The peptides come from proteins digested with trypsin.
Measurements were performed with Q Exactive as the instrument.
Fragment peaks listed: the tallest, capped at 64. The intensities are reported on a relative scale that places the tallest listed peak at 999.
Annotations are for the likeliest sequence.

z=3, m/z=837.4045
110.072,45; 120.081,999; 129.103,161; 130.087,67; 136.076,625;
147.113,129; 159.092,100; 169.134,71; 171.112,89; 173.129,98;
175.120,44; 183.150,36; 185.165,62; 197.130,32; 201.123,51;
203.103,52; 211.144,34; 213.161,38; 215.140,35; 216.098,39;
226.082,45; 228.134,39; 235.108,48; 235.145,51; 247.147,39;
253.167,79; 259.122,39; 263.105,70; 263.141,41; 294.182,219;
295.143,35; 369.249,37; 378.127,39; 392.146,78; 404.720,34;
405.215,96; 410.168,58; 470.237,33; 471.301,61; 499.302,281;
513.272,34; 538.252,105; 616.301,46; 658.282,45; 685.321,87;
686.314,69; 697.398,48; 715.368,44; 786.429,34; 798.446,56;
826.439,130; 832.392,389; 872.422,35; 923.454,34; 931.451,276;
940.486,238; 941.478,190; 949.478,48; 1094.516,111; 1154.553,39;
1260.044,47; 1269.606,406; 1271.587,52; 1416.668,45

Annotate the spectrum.
147.113 y(1) +K, 294.182 y(2) +F, 538.252 y(4) +DE, 685.321 y(5) +F, 832.392 y(6) +F, 931.451 y(7) +V, 1094.516 y(8) +Y, 499.302 b(4), 697.398 b(6) +PT, 826.439 b(7) +E, 940.486 b(8) +N, 1269.606 b(11) +VDD, 1416.668 b(12) +F, 129.103 y(1)-H2O, 130.087 y(1)-NH3, 405.215 y(3)-H2O, 253.167 b(2)-NH3, 404.720 b(7)-H2O++, 923.454 b(8)-NH3, 471.301 a(4), 798.446 a(7), 235.108 int(DF-CO), 235.145 int(YV-CO), 247.147 int(VF), 263.105 int(DF), 263.141 int(YV), 295.143 int(FF), 392.146 int(FDE), 410.168 int(FFD), 120.081 immonium F, 136.076 immonium Y

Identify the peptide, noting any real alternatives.
IRTQPTENVDDFYVFFDEFK
Est. probability: 99%

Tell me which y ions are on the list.
y1, y2, y4, y5, y6, y7 and y8.

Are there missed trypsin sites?
The peptide has 1, after R2.